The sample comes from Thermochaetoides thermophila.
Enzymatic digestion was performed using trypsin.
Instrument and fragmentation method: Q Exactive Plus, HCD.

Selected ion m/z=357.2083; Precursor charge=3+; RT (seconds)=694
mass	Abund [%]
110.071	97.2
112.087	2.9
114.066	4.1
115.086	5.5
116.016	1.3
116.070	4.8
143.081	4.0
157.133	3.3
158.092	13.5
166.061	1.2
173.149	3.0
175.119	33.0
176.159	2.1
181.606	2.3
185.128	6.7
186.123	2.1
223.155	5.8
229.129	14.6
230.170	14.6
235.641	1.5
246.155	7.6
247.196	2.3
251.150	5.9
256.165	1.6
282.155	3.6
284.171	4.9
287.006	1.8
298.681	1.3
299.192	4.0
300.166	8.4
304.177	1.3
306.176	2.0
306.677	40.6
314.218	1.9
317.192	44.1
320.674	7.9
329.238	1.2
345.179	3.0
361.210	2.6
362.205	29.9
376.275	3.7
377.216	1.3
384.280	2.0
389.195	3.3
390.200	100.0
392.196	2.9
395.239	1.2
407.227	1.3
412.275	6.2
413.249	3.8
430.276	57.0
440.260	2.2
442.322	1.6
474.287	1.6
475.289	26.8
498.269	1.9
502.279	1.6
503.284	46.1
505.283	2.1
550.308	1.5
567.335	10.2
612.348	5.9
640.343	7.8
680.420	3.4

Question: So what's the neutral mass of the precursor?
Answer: Computed: 1068.603 Da. Method: (m/z − 1.00728) × 3.

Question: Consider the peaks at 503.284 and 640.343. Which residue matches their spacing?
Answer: Gap of 137.059 observed, consistent with residue mass 137.059 for histidine (H).

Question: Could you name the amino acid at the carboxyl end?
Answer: Arginine, written R.

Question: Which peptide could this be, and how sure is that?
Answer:
1. (tmt)-C(cam)LHLAAR [very high, 99%]

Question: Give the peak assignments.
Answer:
175.12,y1
246.16,y2
317.19,y3
430.28,y4
567.34,y5
284.17,y5²⁺
680.42,y6
390.20,b1
503.28,b2
640.34,b3
320.67,b3²⁺
377.22,b4²⁺
158.09,y1-NH3
229.13,y2-NH3
300.17,y3-NH3
413.25,y4-NH3
550.31,y5-NH3
362.21,a1
475.29,a2
612.35,a3
115.09,int. AA-CO
143.08,int. AA
157.13,int. LA-CO
185.13,int. LA
223.16,int. LH-CO
251.15,int. LH
256.17,int. LAA
110.07,imm H
112.09,imm R-NH3
230.17,whole tag

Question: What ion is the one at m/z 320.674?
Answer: That's b3²⁺ at m/z 320.674, in other words the first 3 residues (CLH), charge 2+.

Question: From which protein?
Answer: Nucleoporin NUP57 (NUP57, G0S0R2, Chaetomium thermophilum), residues 202 to 208.

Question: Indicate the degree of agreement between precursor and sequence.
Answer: We calculate m/z 357.2095, so the error is -3.2 ppm.